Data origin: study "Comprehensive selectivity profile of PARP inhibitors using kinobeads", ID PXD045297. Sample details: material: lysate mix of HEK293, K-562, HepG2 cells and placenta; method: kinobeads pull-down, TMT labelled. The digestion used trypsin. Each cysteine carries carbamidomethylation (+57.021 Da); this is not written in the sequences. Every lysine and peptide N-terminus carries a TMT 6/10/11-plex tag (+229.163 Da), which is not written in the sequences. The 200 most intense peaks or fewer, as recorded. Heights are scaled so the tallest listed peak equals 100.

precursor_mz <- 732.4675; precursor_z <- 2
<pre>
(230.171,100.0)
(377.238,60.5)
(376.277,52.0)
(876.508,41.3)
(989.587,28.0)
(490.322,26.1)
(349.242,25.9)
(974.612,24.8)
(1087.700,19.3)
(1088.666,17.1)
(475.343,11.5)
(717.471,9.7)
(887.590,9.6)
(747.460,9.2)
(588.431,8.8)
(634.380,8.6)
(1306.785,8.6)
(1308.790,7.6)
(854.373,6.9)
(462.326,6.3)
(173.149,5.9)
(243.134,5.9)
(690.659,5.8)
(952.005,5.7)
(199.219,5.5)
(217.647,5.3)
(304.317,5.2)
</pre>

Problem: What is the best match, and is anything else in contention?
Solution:
#1 FLSGLELVK (prob. 0.99)

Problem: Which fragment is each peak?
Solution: 376.277 [y1 +K] | 475.343 [y2 +V] | 588.431 [y3 +L] | 717.471 [y4 +E] | 887.590 [y6 +GL] | 974.612 [y7 +S] | 1087.700 [y8 +L] | 377.238 [b1 +F] | 490.322 [b2 +L] | 634.380 [b4 +SG] | 747.460 [b5 +L] | 876.508 [b6 +E] | 989.587 [b7 +L] | 1088.666 [b8 +V] | 349.242 [a1] | 462.326 [a2] | 243.134 [int LE] | 230.171 [whole tag]

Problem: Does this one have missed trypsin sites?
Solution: It has none.